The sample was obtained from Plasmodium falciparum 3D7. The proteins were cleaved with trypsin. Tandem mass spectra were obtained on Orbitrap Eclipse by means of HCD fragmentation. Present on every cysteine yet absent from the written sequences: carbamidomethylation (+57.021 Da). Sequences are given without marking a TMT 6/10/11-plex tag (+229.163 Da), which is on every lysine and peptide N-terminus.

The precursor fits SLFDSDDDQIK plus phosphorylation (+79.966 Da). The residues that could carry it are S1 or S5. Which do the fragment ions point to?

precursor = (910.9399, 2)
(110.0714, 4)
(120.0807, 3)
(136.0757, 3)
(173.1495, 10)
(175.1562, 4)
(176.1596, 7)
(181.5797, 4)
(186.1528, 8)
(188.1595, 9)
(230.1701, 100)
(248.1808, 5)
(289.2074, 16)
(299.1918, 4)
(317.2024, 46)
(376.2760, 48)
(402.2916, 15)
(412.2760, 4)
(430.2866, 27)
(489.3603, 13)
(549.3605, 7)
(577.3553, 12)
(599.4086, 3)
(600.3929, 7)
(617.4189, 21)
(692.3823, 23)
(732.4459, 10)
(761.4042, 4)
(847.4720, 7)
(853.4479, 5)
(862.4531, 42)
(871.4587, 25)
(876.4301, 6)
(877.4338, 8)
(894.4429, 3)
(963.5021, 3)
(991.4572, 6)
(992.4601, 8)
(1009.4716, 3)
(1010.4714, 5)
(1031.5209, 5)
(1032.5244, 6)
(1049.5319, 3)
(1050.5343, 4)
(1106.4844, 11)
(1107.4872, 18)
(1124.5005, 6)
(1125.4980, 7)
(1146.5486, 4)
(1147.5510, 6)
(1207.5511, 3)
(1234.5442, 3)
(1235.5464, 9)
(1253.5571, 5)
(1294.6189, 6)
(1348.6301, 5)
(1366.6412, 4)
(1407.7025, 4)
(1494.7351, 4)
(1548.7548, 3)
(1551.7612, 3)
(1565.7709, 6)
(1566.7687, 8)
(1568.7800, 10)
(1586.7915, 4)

Ion evidence (b1 at 317.2024, b2 at 430.2866 and b4 at 692.3823) fits S5, not S1. S5 bears the modification, and the peptide is SLFDS(ph)DDDQIK.

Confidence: confident
Fragment matches: 120.0807 is Imm-F; 230.1701 is cleaved tag; 289.2074 is a1; 317.2024 is b1; 376.2760 is y1; 402.2916 is a2; 412.2760 is b2-H2O; 430.2866 is b2; 489.3603 is y2; 549.3605 is a3; 577.3553 is b3; 599.4086 is y3-H2O; 600.3929 is y3-NH3; 617.4189 is y3; 692.3823 is b4; 732.4459 is y4; 761.4042 is b5-H3PO4; 847.4720 is y5; 876.4301 is b6-H3PO4; 991.4572 is b7-H3PO4; 1031.5209 is y7-H3PO4; 1032.5244 is y7-H3PO4 iso1; 1106.4844 is b8-H3PO4; 1146.5486 is y8-H3PO4; 1234.5442 is b9-H3PO4